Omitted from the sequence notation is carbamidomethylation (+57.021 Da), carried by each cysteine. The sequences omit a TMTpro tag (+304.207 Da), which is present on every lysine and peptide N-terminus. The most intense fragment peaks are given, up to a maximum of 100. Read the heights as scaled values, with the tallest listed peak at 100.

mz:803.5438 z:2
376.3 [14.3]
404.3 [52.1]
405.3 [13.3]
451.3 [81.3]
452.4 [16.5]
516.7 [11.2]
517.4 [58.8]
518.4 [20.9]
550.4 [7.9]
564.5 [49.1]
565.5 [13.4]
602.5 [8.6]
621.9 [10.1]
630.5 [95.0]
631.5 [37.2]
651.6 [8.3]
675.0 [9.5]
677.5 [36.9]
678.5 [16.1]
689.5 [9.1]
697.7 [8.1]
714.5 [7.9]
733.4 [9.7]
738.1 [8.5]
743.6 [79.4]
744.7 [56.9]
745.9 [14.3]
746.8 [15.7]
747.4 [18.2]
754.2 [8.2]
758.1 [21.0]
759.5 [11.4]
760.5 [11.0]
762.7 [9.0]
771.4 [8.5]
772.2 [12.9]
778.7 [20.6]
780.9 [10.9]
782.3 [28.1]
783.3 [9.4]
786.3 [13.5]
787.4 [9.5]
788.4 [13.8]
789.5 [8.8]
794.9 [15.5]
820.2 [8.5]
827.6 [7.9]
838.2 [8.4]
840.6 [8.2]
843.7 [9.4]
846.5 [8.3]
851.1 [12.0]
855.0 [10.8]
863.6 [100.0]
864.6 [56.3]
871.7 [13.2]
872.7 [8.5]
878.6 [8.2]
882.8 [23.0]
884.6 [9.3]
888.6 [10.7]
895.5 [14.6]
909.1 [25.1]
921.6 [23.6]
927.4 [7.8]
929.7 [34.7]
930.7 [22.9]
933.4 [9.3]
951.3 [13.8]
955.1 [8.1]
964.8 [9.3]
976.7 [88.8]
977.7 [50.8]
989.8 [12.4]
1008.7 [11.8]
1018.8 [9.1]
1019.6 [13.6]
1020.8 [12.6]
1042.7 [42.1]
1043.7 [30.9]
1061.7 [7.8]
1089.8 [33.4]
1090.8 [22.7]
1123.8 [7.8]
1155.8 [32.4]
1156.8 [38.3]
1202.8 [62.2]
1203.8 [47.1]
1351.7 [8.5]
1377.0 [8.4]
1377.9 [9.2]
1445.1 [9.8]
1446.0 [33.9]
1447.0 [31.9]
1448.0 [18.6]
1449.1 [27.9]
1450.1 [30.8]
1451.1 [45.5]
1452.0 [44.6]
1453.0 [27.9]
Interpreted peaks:
- a1, 376.3
- b1, 404.3
- b1 iso1, 405.3
- y1, 451.3
- y1 iso1, 452.4
- b2, 517.4
- b2 iso1, 518.4
- y2, 564.5
- y2 iso1, 565.5
- a3, 602.5
- b3, 630.5
- b3 iso1, 631.5
- y3, 677.5
- y3 iso1, 678.5
- b4, 743.6
- y5, 863.6
- y5 iso1, 864.6
- b6, 929.7
- b6 iso1, 930.7
- y6, 976.7
- y6 iso1, 977.7
- b7, 1042.7
- b7 iso1, 1043.7
- y7, 1089.8
- y7 iso1, 1090.8
- b8, 1155.8
- y8, 1202.8
- y8 iso1, 1203.8
Top hit: VLIIGELLK
Assignment confidence: 99%
Other candidates: none in contention
Elemental formula: C64[13C]14H138N12[15N]4O18; Precursor error: +0.3 ppm; Share of listed intensity explained: 53%; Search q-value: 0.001

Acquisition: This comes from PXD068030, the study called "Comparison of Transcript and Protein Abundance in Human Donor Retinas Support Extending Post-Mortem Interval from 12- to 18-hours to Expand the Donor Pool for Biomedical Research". The sample comes from Homo sapiens. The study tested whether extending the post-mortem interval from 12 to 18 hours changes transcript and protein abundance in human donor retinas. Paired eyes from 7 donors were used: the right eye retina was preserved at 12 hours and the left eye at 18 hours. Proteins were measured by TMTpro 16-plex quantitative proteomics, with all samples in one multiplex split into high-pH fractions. Sample conditions: material: retina (macular punch inferior to fovea); mixed in multiplex: post-mortem interval 12 h and 18 h, 7 donors; fraction: high pH fraction 40% acetonitrile. The proteins had been digested by trypsin. The peptide ions were fragmented by CID; the mass spectrometer was Orbitrap Eclipse. MS2 resolution: low (0.5 m/z tolerance).